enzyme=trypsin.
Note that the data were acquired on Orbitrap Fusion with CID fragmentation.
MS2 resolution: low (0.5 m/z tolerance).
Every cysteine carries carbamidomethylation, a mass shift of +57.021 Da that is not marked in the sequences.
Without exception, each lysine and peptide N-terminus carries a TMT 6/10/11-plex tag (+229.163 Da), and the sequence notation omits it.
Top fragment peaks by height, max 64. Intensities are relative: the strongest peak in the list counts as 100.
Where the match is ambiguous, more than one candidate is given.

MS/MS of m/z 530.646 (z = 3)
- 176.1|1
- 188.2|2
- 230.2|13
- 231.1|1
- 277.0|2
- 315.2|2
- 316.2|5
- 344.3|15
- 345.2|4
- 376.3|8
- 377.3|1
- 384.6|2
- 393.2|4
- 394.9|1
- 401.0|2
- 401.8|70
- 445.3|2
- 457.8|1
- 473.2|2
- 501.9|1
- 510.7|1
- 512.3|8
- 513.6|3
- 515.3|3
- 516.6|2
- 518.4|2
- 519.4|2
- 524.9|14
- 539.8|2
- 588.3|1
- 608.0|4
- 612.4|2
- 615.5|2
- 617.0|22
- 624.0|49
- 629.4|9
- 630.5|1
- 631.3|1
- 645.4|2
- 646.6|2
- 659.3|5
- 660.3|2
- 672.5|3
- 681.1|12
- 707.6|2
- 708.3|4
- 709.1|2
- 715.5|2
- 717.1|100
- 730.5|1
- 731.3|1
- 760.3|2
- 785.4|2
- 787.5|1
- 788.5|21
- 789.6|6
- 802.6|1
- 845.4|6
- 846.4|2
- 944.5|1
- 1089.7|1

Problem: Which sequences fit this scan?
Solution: NPAFEGVNRK
Confidence: 0.99

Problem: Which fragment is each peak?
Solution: [(376.3, "y1+ +K"), (401.8, "y5++"), (624.0, "y9++"), (344.3, "b1+ +N"), (512.3, "b3+ +PA"), (659.3, "b4+ +F"), (788.5, "b5+ +E"), (845.4, "b6+ +G"), (944.5, "b7+ +V"), (473.2, "b7++"), (608.0, "b9++ +NR"), (515.3, "y2-NH3+"), (629.4, "y3-NH3+"), (316.2, "a1+"), (524.9, "precursor-H2O+++"), (377.3, "y1+ 13C"), (630.5, "y3-NH3+ 13C"), (660.3, "b4+ 13C"), (789.6, "b5+ 13C"), (846.4, "b6+ 13C")]

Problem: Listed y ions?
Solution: y1, y5 and y9.

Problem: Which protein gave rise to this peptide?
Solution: Rho GTPase-activating protein 29 (ARHGAP29, Q52LW3), residues 1050 to 1059.